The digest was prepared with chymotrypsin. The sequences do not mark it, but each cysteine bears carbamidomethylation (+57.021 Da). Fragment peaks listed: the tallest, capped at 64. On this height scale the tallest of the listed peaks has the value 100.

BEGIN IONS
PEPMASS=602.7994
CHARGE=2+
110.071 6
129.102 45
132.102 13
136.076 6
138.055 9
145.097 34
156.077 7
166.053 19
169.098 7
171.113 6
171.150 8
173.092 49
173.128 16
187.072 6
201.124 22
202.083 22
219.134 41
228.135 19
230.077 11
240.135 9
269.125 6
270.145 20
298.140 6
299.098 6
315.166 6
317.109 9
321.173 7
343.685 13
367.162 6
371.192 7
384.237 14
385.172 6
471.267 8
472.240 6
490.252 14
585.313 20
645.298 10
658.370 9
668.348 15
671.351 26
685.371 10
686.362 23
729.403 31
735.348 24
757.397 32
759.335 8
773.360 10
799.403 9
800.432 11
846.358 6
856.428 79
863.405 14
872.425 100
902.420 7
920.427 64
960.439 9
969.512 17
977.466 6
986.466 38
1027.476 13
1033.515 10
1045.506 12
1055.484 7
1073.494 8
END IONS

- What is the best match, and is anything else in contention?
  1. VQRSNTADNSL (99%)

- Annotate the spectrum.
  y1 at 132.102, y2-H2O at 201.124, y2 at 219.134, b2 at 228.135, int. DNS-H2O at 299.098, y3-H2O at 315.166, int. DNS at 317.109, b6^2 at 343.685, b3 at 384.237, b4 at 471.267, b5 at 585.313, b6-H2O at 668.348, b6 at 686.362, a7 at 729.403, b7 at 757.397, b8 at 872.425, y9-NH3 at 960.439, y9 at 977.466, b9 at 986.466, a10 at 1045.506, b10-H2O at 1055.484, b10 at 1073.494